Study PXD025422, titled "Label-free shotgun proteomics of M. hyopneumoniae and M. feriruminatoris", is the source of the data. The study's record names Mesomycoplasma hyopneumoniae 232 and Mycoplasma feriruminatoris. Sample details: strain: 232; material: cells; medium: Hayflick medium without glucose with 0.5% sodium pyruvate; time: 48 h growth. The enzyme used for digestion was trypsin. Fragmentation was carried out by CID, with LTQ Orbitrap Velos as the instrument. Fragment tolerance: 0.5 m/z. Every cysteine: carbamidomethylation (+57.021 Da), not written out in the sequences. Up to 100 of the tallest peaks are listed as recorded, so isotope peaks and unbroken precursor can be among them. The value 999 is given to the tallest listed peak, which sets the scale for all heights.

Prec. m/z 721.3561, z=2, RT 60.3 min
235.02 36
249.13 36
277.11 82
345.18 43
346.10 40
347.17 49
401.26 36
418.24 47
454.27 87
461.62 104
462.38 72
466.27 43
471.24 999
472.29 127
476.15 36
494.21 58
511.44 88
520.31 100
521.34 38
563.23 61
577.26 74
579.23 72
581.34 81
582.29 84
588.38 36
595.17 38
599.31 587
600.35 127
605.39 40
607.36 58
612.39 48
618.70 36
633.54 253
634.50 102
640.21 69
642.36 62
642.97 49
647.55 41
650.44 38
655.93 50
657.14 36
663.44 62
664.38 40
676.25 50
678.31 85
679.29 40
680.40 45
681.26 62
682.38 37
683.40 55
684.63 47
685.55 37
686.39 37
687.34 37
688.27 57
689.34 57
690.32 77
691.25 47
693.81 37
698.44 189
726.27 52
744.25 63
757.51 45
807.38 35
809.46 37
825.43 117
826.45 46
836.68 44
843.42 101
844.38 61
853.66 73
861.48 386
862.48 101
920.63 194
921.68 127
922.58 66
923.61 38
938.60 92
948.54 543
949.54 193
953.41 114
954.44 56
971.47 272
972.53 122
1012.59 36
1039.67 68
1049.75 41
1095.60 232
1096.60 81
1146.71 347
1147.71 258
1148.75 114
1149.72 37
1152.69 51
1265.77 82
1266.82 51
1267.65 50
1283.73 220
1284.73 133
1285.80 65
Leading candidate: MSGAFSYVQPQAR
Est. probability: 0.90
Modified residues: none; Formula: C63H96N18O19S; Calculated mass: 1440.6820 Da; Matched intensity: 50%; Bond coverage: 8 of 12; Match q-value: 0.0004; Protein: Amino acid permease (potE, Q601A2); Observed mass: 1440.698 Da
Fragment ions: y4 at 471.24 | y5 at 599.31 | y8 at 948.54 | y7 at 861.48 | b9 at 971.47 | y9 at 1095.60 | y8+i at 949.54 | y6 at 698.44 | y5+i at 600.35 | y4+i at 472.29 | b9+i at 972.53 | b8-18 at 825.43 | b9-18 at 953.41 | y7+i at 862.48 | b8 at 843.42 | y4-17 at 454.27 | y5-17 at 582.29 | b6 or y5-18 at 581.34 | y9+i at 1096.60 | b7 at 744.25 | b6-18 at 563.23 | b5 at 494.21 | b7-18 at 726.27 | b12 at 1267.65 | b4 at 347.17 | y11^2 at 612.39 | b8-18+i at 826.45 | y6-18 at 680.40 | a5 at 466.27 | b5-18 at 476.15